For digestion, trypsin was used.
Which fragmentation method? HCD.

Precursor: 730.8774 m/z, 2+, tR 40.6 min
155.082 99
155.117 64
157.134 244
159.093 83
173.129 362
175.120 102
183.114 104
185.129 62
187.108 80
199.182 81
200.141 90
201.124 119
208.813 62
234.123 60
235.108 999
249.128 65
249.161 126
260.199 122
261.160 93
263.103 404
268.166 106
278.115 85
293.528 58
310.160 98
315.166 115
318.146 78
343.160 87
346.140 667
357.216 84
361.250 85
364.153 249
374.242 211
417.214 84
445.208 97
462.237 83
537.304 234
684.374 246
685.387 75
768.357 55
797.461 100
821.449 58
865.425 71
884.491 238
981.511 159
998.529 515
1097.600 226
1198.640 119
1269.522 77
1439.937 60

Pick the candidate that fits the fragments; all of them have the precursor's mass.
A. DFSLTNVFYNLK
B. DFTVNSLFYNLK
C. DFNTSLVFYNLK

Choose B, DFTVNSLFYNLK. Matched b and y ion counts: 7 for A, 11 for B and 6 for C.

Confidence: secure
What each peak is: 173.129 [internal-TV-28], 183.114 [internal-TV-18], 201.124 [internal-TV], 235.108 [a2], 260.199 [y2], 261.160 [internal-LF], 263.103 [b2], 278.115 [internal-YN], 315.166 [internal-TVN], 346.140 [b3-18], 357.216 [y3-17], 364.153 [b3], 374.242 [y3], 445.208 [b4-18], 462.237 [internal-FTVN], 537.304 [y4], 684.374 [y5], 797.461 [y6], 884.491 [y7], 981.511 [y8-17], 998.529 [y8], 1097.600 [y9], 1198.640 [y10]